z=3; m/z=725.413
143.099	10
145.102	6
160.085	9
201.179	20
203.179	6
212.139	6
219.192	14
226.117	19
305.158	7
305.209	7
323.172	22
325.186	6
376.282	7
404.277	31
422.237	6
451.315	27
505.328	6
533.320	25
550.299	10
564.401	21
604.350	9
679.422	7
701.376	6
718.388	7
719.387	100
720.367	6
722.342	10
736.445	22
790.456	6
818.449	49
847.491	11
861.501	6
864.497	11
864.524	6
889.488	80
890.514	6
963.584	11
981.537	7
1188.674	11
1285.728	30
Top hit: [iTRAQ8plex]-VEADVAPPQVQGDLK[iTRAQ8plex] (confidence 99%)
Calculated mass: 2173.2204 Da; Matched intensity: 78%; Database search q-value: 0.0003; Organism: Mus musculus; Neutral mass: 2173.217 Da; Residues whose order the peaks leave open: P8-Q9
Peak labels:
226.117 internal PQ
305.209 whole tag
323.172 internal PPQ
325.186 internal PQV
376.282 a1
404.277 b1
422.237 internal PPQV
451.315 y1
505.328 a2
533.320 b2
564.401 y2
604.350 b3
679.422 y3
701.376 b4-H2O
719.387 b4
736.445 y4
790.456 a5
818.449 b5
864.497 y5
889.488 b6
963.584 y6
1188.674 y8
1285.728 y9

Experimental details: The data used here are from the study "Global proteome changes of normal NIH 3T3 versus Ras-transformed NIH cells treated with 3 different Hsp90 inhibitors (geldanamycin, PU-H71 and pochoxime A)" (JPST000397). The sample originates from Mus musculus. Experimental condition: material: cultured fibroblast cells; time: 24 h treatment; medium: DMEM with 10% fetal bovine serum; mixed in run: normal NIH-3T3 and Ras-transformed NIH-3T3 cells treated with vehicle (DMSO), geldanamycin, PU-H71 or pochoxime A. The proteins were cleaved with trypsin. Run on TripleTOF 5600.